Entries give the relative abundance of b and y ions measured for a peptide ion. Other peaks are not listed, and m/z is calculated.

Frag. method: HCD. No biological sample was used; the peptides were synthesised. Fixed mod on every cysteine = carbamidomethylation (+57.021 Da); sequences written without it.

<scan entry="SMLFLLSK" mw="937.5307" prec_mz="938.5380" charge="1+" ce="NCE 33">
<productMz>147.113 219.080 234.145 332.164 347.229 460.313 479.232 592.316 607.381 705.400 720.465</productMz>
<ab>9 29 26 100 39 27 77 52 25 8 14</ab>
<assignment>"y1" "b2" "y2" "b3" "y3" "y4" "b4" "b5" "y5" "b6" "y6"</assignment>
</scan>

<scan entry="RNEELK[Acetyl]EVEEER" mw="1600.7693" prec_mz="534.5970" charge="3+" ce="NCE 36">
<productMz>175.119 271.151 304.162 400.194 433.204 529.237 562.247 642.321 661.315 790.358 812.426 941.469 960.463</productMz>
<ab>71 5 36 15 36 68 71 41 74 100 30 33 22</ab>
<assignment>"y1" "b2" "y2" "b3" "y3" "b4" "y4" "b5" "y5" "y6" "b6" "b7" "y7"</assignment>
</scan>

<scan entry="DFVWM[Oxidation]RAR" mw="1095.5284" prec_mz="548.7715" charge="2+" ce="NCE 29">
<productMz>175.119 246.156 263.103 362.171 368.190 402.257 417.724 491.258 548.250 735.372 851.387 922.424</productMz>
<ab>15 6 40 10 4 3 4 100 9 3 2 4</ab>
<assignment>"y1" "y2" "b2" "b3" "y5++" "y3" "y6++" "y7++" "b4" "y5" "b6" "b7"</assignment>
</scan>